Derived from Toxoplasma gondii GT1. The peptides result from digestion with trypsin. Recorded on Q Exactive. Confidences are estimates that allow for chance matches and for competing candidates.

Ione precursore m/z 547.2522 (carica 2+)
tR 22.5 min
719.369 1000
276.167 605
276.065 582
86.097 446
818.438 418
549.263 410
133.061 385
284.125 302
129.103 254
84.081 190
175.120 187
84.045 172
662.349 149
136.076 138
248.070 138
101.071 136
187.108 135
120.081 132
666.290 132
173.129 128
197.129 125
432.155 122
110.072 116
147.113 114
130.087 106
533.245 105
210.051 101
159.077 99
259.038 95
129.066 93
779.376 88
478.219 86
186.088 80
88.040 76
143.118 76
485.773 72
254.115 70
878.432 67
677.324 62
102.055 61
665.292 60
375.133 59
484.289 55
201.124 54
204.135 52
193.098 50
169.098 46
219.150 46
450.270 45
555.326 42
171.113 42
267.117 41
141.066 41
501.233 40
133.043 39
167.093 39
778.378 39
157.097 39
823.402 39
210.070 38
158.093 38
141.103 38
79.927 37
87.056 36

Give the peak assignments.
175.120 -> y1 +R, 276.167 -> y2 +T, 549.263 -> y5 +ASD, 662.349 -> y6 +I, 719.369 -> y7 +G, 818.438 -> y8 +V, 276.065 -> b2 +DC(+57.02), 375.133 -> b3 +V, 432.155 -> b4 +G, 158.093 -> y1-NH3, 88.040 -> a1, 248.070 -> a2, 129.103 -> internal-VG-CO, 141.066 -> internal-AS-H2O, 143.118 -> internal-GI-CO, 157.097 -> internal-VG, 159.077 -> internal-AS, 171.113 -> internal-GI, 86.097 -> L/I immonium, 133.043 -> C(cam) immonium

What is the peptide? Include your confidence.
DC(+57.02)VGIASDTR (near certain)

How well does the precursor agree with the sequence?
The deviation from the calculated m/z of 547.2508 is +2.6 ppm.

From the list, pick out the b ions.
b2, b3 and b4.

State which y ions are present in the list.
y1, y2, y5, y6, y7 and y8.

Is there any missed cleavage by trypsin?
No missed sites.